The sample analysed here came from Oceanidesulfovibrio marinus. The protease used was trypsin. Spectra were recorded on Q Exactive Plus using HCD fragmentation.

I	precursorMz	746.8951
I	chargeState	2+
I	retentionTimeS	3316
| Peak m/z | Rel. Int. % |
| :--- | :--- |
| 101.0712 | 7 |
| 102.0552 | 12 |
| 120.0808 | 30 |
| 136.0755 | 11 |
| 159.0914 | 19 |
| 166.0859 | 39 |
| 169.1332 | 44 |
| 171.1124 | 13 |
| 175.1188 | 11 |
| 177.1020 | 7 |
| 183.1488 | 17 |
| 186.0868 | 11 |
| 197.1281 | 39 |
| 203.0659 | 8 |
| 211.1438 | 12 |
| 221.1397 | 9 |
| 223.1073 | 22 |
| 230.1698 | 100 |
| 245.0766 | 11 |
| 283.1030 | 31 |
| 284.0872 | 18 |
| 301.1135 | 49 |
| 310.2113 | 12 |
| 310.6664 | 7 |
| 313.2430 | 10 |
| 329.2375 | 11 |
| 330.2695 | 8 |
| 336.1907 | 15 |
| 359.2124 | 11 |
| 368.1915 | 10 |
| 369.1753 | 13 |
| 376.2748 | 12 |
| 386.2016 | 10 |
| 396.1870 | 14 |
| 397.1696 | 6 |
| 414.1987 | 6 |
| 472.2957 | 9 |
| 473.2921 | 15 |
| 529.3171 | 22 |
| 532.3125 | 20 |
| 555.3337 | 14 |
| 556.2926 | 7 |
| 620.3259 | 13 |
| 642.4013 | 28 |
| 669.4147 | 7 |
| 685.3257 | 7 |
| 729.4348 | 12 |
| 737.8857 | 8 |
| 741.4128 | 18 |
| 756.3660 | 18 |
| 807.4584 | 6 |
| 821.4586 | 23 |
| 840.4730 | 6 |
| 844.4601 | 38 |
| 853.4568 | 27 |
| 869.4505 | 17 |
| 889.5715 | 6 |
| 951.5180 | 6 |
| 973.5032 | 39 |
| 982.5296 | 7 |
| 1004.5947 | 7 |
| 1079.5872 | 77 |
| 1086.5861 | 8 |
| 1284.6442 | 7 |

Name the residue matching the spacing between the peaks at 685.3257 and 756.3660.
The step is 71.0403; alanine (A) has residue mass 71.0371 and matches it.

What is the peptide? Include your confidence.
QGDIPLLAESFFR [high, 99%]

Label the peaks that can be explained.
  175.1188 y1 +R
  556.2926 y4 +SFF
  685.3257 y5 +E
  756.3660 y6 +A
  869.4505 y7 +L
  982.5296 y8 +L
  1079.5872 y9 +P
  186.0868 b2 +QG
  301.1135 b3 +D
  414.1987 b4 +I
  283.1030 b3-H2O
  284.0872 b3-NH3
  396.1870 b4-H2O
  397.1696 b4-NH3
  101.0712 a1
  386.2016 a4
  737.8857 precursor-H2O++
  102.0552 imm. E
  120.0808 imm. F